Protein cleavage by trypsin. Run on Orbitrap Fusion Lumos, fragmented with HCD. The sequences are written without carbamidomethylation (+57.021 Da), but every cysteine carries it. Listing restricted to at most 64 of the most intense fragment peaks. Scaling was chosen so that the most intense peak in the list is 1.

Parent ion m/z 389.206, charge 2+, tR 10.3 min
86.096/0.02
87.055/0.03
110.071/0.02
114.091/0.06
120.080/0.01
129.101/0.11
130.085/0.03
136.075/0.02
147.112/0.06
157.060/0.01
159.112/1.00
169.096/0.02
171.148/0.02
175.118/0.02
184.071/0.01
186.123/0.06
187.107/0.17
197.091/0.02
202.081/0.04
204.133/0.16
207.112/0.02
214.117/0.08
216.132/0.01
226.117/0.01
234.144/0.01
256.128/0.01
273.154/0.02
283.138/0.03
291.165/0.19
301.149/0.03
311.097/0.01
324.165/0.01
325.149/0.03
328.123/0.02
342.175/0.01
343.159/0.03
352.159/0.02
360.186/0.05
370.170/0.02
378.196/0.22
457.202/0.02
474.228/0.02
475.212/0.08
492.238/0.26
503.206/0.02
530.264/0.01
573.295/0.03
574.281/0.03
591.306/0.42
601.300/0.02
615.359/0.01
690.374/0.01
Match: SVVNSSGK
Estimated confidence: very strong
Mods: none
Chemical formula: C31H56N10O13
Backbone bonds with an ion: 7 of 7
Measured neutral mass: 776.397 Da
Peak assignments:
86.096/0.02 ?
87.055/0.03 Imm-N
110.071/0.02 ?
114.091/0.06 ?
120.080/0.01 ?
129.101/0.11 y1-H2O
130.085/0.03 y1-NH3
136.075/0.02 ?
147.112/0.06 y1
157.060/0.01 ?
159.112/1.00 a2
169.096/0.02 b2-H2O
171.148/0.02 ?
175.118/0.02 ?
184.071/0.01 NS-H2O internal
186.123/0.06 y2-H2O
187.107/0.17 b2
197.091/0.02 ?
202.081/0.04 NS internal
204.133/0.16 y2
207.112/0.02 ?
214.117/0.08 VN internal
216.132/0.01 ?
226.117/0.01 ?
234.144/0.01 ?
256.128/0.01 ?
273.154/0.02 y3-H2O
283.138/0.03 VNS-H2O internal
291.165/0.19 y3
301.149/0.03 VNS internal
311.097/0.01 ?
324.165/0.01 ?
325.149/0.03 ?
328.123/0.02 ?
342.175/0.01 ?
343.159/0.03 ?
352.159/0.02 ?
360.186/0.05 y4-H2O
370.170/0.02 ?
378.196/0.22 y4
457.202/0.02 ?
474.228/0.02 y5-H2O
475.212/0.08 y5-NH3
492.238/0.26 y5
503.206/0.02 ?
530.264/0.01 ?
573.295/0.03 y6-H2O
574.281/0.03 b6
591.306/0.42 y6
601.300/0.02 ?
615.359/0.01 ?
690.374/0.01 y7